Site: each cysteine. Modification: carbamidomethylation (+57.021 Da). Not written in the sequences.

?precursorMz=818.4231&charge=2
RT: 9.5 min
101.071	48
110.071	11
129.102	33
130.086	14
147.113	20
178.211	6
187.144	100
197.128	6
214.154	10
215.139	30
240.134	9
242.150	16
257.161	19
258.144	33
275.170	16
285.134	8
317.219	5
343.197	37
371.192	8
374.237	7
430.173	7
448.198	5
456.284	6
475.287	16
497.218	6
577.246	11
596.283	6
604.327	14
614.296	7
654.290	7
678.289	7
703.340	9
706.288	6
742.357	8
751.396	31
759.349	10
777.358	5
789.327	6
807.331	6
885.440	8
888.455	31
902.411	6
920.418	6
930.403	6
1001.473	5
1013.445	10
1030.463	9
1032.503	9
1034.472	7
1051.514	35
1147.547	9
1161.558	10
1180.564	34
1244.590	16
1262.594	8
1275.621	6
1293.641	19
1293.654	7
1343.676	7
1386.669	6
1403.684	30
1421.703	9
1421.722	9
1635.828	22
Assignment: TLQLEYHFETVQK (prob. 0.50) / TLQIEYHFETVQK (prob. 0.50)
The I/L forms fit the peaks equally well.
Labelled peaks, assuming the first: 187.144 [a(2)]; 101.071 [imm(Q)]; 343.197 [b(3)]; 1051.514 [y(8)]; 1180.564 [y(9)]; 258.144 [y(2)-NH3]; 129.102 [y(1)-H2O]; 751.396 [y(6)]; 888.455 [y(7)]; 215.139 [b(2)]; 1403.684 [y(11)-H2O]; 1635.828 [parent]; 147.113 [y(1)]; 1293.641 [y(10)]; 257.161 [y(2)-H2O]; 275.170 [y(2)]; 1244.590 [b(10)-H2O]; 475.287 [y(4)]; 242.150 [LQ internal]; 130.086 [y(1)-NH3]; 604.327 [y(5)]; 110.071 [imm(H)]; 214.154 [LQ-CO internal]; 1161.558 [b(9)]; 1032.503 [b(8)]; 1421.703 [y(11)]; 285.134 [HF internal]; 885.440 [b(7)]; 1262.594 [b(10)]; 371.192 [QLE internal]; 374.237 [y(3)]; 430.173 [EYH internal]; 1343.676 [b(11)-H2O]; 456.284 [b(4)]; 197.128 [b(2)-H2O]; 1275.621 [y(10)-H2O]; 448.198 [YHF internal]

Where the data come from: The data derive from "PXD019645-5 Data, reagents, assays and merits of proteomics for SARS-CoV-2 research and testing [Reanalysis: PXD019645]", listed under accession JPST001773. Digestion enzyme: trypsin. Spectrometer: Orbitrap Fusion Lumos.